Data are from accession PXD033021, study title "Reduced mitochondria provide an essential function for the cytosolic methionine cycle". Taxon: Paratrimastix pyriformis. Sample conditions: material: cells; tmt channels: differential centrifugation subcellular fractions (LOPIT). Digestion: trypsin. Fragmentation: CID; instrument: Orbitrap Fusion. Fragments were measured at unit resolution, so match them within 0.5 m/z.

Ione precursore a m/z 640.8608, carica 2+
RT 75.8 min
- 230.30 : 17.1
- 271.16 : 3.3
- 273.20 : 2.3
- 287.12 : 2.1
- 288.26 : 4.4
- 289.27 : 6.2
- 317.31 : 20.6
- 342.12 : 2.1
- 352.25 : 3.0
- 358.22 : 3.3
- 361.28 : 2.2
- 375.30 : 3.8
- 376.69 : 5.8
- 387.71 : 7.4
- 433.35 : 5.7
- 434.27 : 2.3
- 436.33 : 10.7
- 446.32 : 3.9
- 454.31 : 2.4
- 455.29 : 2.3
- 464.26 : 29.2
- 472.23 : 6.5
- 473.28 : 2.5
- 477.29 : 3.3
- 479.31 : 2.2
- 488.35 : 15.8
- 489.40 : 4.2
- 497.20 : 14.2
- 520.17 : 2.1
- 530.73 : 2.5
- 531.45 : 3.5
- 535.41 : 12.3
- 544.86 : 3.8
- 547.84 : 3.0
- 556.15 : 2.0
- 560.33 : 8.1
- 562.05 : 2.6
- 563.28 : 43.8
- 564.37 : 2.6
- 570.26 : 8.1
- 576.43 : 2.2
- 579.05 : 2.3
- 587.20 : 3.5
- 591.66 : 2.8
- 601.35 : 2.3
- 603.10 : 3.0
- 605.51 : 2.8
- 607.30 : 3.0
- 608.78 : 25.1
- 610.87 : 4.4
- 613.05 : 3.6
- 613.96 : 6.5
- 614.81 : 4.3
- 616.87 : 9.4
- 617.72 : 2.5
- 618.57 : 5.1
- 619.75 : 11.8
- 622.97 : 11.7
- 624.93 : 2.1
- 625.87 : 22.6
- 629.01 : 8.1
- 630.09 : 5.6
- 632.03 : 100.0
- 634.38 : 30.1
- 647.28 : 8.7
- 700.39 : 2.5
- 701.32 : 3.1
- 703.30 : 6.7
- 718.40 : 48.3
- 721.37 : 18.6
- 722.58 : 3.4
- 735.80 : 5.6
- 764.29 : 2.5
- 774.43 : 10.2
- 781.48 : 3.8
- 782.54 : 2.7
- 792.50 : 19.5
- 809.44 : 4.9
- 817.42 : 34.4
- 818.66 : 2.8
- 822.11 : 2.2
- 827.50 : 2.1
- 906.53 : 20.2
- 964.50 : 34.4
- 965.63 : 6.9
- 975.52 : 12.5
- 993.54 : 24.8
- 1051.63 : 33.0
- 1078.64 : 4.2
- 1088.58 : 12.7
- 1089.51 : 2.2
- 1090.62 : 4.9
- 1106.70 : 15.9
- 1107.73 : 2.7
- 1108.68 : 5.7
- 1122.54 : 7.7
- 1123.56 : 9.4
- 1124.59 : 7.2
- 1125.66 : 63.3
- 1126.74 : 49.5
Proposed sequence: [TMT6plex]-SFVASANSLR 0.99
Formula: C53[13C]4H94N15[15N]O17; Calculated monoisotopic mass: 1279.7087 Da; Precursor mass error: -1.3 ppm; Backbone bonds with an ion: 9 of 9; Precursor neutral mass: 1279.707 Da
Interpreted peaks: 271.16 = y2-NH3; 288.26 = y2; 289.27 = a1; 317.31 = b1; 358.22 = y3-NH3; 375.30 = y3; 436.33 = a2; 446.32 = b2-H2O; 464.26 = b2; 472.23 = y4-NH3; 473.28 = y4-NH3 isotope; 535.41 = a3; 560.33 = y5; 563.28 = b3; 564.37 = b3 isotope; 632.03 = parent-H2O++; 634.38 = b4; 647.28 = y6; 700.39 = y7-H2O; 701.32 = y7-NH3; 718.40 = y7; 721.37 = b5; 774.43 = b6-H2O; 792.50 = b6; 817.42 = y8; 906.53 = b7; 964.50 = y9; 975.52 = b8-H2O; 993.54 = b8; 1078.64 = a9; 1088.58 = b9-H2O; 1106.70 = b9; 1107.73 = b9 isotope